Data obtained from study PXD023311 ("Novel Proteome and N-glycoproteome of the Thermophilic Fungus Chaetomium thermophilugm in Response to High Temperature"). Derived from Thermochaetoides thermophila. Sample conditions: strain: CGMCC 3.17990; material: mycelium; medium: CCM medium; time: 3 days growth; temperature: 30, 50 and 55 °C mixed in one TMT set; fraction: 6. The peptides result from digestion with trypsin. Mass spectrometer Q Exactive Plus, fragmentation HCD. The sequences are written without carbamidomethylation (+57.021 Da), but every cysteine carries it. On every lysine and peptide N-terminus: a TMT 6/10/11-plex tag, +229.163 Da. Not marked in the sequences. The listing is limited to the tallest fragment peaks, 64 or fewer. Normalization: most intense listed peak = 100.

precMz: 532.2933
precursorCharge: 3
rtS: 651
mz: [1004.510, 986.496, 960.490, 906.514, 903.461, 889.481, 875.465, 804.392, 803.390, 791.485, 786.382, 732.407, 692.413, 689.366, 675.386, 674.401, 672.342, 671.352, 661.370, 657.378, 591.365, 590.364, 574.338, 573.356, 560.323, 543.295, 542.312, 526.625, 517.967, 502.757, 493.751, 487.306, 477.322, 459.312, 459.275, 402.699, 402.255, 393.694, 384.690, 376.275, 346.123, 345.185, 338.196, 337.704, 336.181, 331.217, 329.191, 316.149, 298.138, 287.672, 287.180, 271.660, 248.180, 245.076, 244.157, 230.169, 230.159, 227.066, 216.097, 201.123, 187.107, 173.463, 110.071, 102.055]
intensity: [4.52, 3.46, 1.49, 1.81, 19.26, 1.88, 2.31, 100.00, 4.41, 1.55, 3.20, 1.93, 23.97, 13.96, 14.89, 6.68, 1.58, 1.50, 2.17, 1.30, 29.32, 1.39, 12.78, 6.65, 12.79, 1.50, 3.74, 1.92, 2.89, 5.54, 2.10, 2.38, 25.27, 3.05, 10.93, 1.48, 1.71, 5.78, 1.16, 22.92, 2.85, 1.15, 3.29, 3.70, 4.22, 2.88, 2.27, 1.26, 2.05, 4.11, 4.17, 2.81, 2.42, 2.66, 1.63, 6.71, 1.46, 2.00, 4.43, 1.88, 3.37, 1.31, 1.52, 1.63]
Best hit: TQTEDVTNTK [0.99]
Mods: only the fixed ones | Chemical formula: C61[13C]8H117N15[15N]2O25 | Monoisotopic mass: 1593.8616 Da | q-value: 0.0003 | Protein match: ATP-dependent RNA helicase DHH1 (CTHT_0018310, G0S2S5)
Peaks accounted for:
- 102.055: Imm-E
- 201.123: internal VT
- 216.097: internal TN
- 227.066: internal ED-H2O
- 230.159: y2-H2O^2
- 230.169: whole tag
- 245.076: internal ED
- 287.180: y3-H2O^2
- 287.672: y3-NH3^2
- 298.138: internal DVT-H2O
- 316.149: internal DVT
- 331.217: b1
- 337.704: y4-H2O^2
- 338.196: y4-NH3^2
- 346.123: internal TED
- 376.275: y1
- 459.275: b2
- 459.312: y2-H2O
- 477.322: y2
- 542.312: b3-H2O
- 543.295: b3-NH3
- 560.323: b3
- 573.356: y3-H2O
- 574.338: y3-NH3
- 591.365: y3
- 661.370: a4
- 671.352: b4-H2O
- 672.342: b4-NH3
- 674.401: y4-H2O
- 675.386: y4-NH3
- 689.366: b4
- 692.413: y4
- 786.382: b5-H2O
- 791.485: y5
- 804.392: b5
- 875.465: a6
- 889.481: y6-NH3
- 903.461: b6
- 906.514: y6
- 986.496: b7-H2O
- 1004.510: b7